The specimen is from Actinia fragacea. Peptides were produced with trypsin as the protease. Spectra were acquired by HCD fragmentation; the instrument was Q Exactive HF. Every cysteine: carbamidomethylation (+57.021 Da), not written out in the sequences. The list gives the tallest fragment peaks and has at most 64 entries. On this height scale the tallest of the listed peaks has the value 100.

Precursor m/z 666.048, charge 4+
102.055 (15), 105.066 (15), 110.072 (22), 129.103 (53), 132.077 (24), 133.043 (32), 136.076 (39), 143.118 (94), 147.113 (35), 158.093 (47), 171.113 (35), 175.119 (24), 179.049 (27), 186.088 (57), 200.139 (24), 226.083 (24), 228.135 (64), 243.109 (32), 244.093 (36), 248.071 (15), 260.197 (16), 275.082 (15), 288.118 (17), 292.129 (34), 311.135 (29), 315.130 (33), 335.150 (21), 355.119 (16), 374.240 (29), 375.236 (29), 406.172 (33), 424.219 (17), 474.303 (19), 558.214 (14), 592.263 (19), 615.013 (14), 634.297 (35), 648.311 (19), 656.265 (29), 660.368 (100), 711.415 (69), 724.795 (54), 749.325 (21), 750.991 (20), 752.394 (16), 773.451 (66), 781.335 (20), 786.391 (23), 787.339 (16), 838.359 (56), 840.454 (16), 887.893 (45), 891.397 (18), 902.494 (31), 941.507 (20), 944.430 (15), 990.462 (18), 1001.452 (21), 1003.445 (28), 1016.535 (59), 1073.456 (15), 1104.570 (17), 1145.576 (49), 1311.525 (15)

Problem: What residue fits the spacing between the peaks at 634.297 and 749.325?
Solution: The residue mass of aspartate (D) is 115.027, which matches the gap of 115.028.

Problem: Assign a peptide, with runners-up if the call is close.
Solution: GLNQSCNLVNLHGCGCKDGLECR, very high

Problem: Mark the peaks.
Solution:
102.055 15 immonium E
105.066 15 unknown
110.072 22 immonium H
129.103 53 unknown
132.077 24 unknown
133.043 32 immonium C(cam)
136.076 39 unknown
143.118 94 a2
147.113 35 unknown
158.093 47 y1-NH3
171.113 35 b2
175.119 24 y1
179.049 27 unknown
186.088 57 unknown
200.139 24 unknown
226.083 24 unknown
228.135 64 unknown
243.109 32 unknown
244.093 36 unknown
248.071 15 unknown
260.197 16 unknown
275.082 15 int GCG
288.118 17 unknown
292.129 34 unknown
311.135 29 unknown
315.130 33 unknown
335.150 21 y2
355.119 16 int HGC
374.240 29 unknown
375.236 29 unknown
406.172 33 unknown
424.219 17 unknown
474.303 19 unknown
558.214 14 unknown
592.263 19 y15+++
615.013 14 unknown
634.297 35 y5
648.311 19 unknown
656.265 29 y11++
660.368 100 unknown
711.415 69 unknown
724.795 54 y12++
749.325 21 y6
750.991 20 unknown
752.394 16 unknown
773.451 66 unknown
781.335 20 y13++
786.391 23 unknown
787.339 16 unknown
838.359 56 y14++
840.454 16 unknown
887.893 45 y15++
891.397 18 unknown
902.494 31 unknown
941.507 20 unknown
944.430 15 y16++
990.462 18 unknown
1001.452 21 y17++
1003.445 28 unknown
1016.535 59 unknown
1073.456 15 unknown
1104.570 17 unknown
1145.576 49 unknown
1311.525 15 y11